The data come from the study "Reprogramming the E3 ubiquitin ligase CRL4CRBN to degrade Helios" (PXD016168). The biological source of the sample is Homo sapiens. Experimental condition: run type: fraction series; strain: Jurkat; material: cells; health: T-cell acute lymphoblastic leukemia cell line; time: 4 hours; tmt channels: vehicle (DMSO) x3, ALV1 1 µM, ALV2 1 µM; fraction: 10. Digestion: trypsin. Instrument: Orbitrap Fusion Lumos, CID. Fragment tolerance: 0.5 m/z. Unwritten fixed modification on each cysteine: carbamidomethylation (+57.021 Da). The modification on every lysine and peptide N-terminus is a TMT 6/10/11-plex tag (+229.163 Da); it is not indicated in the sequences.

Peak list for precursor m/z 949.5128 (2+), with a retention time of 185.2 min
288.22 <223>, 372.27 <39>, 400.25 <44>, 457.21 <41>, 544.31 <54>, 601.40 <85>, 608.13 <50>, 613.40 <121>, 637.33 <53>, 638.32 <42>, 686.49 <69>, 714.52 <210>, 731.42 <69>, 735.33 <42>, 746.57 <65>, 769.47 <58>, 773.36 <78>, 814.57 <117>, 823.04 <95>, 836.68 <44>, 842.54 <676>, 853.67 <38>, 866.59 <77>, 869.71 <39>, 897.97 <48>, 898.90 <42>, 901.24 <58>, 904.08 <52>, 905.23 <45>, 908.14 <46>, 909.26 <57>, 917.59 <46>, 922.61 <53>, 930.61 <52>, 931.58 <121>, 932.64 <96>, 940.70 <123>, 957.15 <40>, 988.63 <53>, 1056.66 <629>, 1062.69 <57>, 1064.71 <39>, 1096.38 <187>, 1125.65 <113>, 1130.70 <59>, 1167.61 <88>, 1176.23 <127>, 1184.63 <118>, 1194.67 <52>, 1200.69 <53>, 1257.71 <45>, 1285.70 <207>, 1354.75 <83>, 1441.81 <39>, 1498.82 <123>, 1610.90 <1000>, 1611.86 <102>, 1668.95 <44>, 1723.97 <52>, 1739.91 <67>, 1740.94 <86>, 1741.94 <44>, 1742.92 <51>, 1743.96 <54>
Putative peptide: GLGSGLQPWCPLDLR, probability 99%
Modifications: only the fixed ones | Elemental formula: C82[13C]4H137N22[15N]O23S | Calculated monoisotopic mass: 1897.0083 Da | Precursor error: +1.5 ppm | Bond coverage: 11 of 14 | Taxon: Homo sapiens | Precursor neutral mass: 1897.011 Da
Assigned peaks:
288.22 → y(2)
372.27 → a(2)
400.25 → b(2)
457.21 → b(3)
544.31 → b(4)
601.40 → b(5)
613.40 → y(5)
686.49 → a(6)
714.52 → b(6)
773.36 → y(6)
814.57 → a(7)
842.54 → b(7)
922.61 → b(8)-NH3
940.70 → p-H2O 2+
1056.66 → y(8)
1125.65 → b(9)
1167.61 → y(9)-NH3
1184.63 → y(9)
1257.71 → a(10)
1285.70 → b(10)
1354.75 → y(11)
1441.81 → y(12)
1498.82 → y(13)
1610.90 → b(13)
1611.86 → y(14)
1723.97 → b(14)